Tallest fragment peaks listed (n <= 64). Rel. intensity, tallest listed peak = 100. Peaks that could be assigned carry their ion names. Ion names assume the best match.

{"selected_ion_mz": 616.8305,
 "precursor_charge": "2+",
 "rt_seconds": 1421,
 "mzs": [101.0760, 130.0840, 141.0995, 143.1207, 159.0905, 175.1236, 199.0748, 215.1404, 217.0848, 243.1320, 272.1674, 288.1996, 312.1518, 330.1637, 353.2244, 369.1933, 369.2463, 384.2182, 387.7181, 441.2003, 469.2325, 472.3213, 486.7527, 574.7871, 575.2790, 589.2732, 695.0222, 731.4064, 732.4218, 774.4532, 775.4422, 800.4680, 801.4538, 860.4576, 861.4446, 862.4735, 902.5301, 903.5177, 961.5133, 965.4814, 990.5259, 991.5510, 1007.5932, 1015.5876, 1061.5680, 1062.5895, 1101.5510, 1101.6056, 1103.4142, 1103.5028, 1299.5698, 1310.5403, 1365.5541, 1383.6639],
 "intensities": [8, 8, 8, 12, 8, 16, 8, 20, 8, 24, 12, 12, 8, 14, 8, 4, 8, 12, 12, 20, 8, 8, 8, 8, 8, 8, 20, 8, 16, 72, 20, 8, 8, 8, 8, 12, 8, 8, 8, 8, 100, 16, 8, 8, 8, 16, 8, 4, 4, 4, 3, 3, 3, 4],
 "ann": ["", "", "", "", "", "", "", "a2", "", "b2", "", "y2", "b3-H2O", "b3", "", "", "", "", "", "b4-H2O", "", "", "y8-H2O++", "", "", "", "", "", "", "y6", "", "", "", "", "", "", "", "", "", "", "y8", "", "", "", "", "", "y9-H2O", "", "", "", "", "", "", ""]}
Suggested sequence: LESEPELFIR
Estimated confidence: 0.90
Elemental formula: C56H89N13O18; Theoretical neutral mass: 1231.6449 Da; Mass error: +1.3 ppm; Intensity explained: 42%; Bonds covered: 4 of 9; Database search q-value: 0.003; Precursor neutral mass: 1231.646 Da; Stretches of unproven order: L1-E2, P5-F8, I9-R10

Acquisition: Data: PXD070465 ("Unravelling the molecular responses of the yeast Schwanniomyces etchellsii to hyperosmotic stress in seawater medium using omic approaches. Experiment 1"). For digestion, trypsin was used. Instrument for these spectra: TripleTOF 6600+.